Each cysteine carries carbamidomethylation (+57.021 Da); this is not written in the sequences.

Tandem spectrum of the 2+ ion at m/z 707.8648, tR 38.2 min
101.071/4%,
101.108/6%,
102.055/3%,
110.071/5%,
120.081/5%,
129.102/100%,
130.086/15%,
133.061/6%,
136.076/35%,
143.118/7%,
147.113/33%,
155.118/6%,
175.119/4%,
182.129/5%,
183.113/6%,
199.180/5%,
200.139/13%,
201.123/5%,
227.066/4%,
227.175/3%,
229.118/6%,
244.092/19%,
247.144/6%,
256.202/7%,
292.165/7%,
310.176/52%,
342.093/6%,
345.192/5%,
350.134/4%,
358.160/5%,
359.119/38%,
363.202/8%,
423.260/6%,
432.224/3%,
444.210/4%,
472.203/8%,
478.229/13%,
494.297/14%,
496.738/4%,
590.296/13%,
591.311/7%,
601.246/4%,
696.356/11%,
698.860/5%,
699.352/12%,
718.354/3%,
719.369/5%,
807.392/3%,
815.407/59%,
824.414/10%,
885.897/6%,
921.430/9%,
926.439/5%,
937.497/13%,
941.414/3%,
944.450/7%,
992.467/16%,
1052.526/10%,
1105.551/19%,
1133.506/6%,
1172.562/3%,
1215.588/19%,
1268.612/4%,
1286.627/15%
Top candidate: KAYDLQSDALYK
ID confidence: possible
Also possible: KAYDLQSDAIYK [possible]
Peak annotations for the leading candidate: 129.102 -> y1-H2O; 310.176 -> y2; 136.076 -> imm(Y); 147.113 -> y1; 1215.588 -> y10; 1105.551 -> b10; 992.467 -> b9; 1286.627 -> y11; 130.086 -> y1-NH3; 494.297 -> y4; 478.229 -> b4; 937.497 -> y8; 200.139 -> b2; 699.352 -> prec-NH3^2; 696.356 -> y6; 1052.526 -> y9; 824.414 -> y7; 921.430 -> b8; 363.202 -> b3; 292.165 -> y2-H2O; 591.311 -> b5; 101.108 -> a1; 183.113 -> b2-NH3; 229.118 -> DL internal; 423.260 -> y3; 201.123 -> DL-CO internal; 345.192 -> b3-H2O; 698.860 -> prec-H2O^2; 182.129 -> b2-H2O; 719.369 -> b6; 444.210 -> DLQS internal; 350.134 -> AYD internal; 1268.612 -> b11; 496.738 -> b9^2; 101.071 -> imm(Q); 807.392 -> y7-NH3

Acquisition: The sample was sourced from Homo sapiens. Digestion protease: trypsin. Fragmentation technique: HCD.